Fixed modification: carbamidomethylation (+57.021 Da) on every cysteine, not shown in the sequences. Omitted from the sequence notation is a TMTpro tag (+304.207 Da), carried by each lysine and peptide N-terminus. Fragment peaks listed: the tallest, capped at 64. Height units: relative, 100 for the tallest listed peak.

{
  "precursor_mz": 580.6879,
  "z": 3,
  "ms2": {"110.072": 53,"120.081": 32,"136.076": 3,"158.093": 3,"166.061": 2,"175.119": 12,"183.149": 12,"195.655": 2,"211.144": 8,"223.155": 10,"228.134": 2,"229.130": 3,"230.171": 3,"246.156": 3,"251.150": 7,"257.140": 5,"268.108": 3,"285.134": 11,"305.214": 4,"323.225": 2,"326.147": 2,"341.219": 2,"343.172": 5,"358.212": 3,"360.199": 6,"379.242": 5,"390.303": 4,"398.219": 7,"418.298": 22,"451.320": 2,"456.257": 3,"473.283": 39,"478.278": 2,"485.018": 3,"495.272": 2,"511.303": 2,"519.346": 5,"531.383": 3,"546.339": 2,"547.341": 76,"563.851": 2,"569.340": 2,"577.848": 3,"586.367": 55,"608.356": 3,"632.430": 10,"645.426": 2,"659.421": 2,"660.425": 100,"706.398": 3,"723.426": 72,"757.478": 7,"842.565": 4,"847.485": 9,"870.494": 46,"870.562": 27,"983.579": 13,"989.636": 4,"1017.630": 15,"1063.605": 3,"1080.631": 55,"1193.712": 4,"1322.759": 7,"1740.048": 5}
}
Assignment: IEIPIFHILNAR
Estimated probability: 50%
Next best: IEIPLFHILNAR - 50%
The I/L forms fit the peaks equally well.
Ion assignments (first sequence):
660.425,b3
547.341,b2
723.426,y6
1080.631,y9
586.367,y5
110.072,immonium H
870.494,y7
473.283,y4
120.081,immonium F
870.562,b5
418.298,b1
1017.630,b6
983.579,y8
175.119,y1
183.149,int. IP-CO
285.134,int. FH
223.155,int. HI-CO
632.430,a3
211.144,int. IP
398.219,int. IFH
757.478,b4
251.150,int. HI
1322.759,y11
360.199,y3
1740.048,precursor
519.346,a2
257.140,int. FH-CO
343.172,y3-NH3
842.565,a5
390.303,a1
989.636,a6
1193.712,y10
305.214,whole tag
158.093,y1-NH3
577.848,b7^2
1063.605,y9-NH3
706.398,y6-NH3
456.257,y4-NH3
246.156,y2
358.212,int. PIF
229.130,y2-NH3
608.356,int. PIFHI
495.272,int. PIFH
341.219,int. ILN
228.134,int. LN
511.303,int. IFHI
569.340,y5-NH3
478.278,int. HILN

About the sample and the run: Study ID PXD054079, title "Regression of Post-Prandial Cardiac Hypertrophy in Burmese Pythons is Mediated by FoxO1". In terms of species, the sample is from Python bivittatus. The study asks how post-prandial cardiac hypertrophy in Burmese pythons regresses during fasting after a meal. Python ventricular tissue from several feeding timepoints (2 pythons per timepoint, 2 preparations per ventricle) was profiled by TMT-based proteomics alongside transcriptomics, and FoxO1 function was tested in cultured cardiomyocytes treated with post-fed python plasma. Conditions of this sample: material: heart ventricle tissue; mixed: pooled feeding timepoints (TMT multiplex). Proteins were digested with trypsin. For these measurements the instrument was Q Exactive HF-X. Fragments with a clear isotope pattern were recalculated as singly charged ions.